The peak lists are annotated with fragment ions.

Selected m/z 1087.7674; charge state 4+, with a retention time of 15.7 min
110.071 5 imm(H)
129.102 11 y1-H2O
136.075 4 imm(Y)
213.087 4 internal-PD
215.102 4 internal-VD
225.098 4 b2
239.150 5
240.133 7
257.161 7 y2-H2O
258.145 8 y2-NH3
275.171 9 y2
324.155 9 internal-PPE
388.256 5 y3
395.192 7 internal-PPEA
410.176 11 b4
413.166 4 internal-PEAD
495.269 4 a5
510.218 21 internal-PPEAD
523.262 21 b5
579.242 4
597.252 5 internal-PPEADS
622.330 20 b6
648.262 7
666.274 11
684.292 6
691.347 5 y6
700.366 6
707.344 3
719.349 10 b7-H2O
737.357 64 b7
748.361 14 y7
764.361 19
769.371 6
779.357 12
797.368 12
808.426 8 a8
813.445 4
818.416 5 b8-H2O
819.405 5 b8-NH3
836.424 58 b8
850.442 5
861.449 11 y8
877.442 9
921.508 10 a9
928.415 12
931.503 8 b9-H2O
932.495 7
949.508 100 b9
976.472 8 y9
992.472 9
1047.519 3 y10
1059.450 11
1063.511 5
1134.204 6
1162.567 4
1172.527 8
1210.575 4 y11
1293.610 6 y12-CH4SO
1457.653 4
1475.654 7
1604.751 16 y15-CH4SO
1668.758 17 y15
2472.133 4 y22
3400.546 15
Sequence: HSNALVDVLPPEADSSIMMLTSDQKPDVM(+15.99)YADIGGMDIQK
Confidence in the match: strong, 85%
Elemental formula: C185H299N47O65S4; Intensity explained: 72%; Residues whose order the peaks leave open: H1-S2, N3-A4, P10-M18, M19-K25, P26-M29, G35-D37, Q39-K40

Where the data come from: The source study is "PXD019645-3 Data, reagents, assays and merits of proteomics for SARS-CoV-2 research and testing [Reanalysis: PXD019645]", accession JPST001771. The sample: material: cells. Proteins were subjected to digestion with trypsin. The instrument was Orbitrap Fusion Lumos.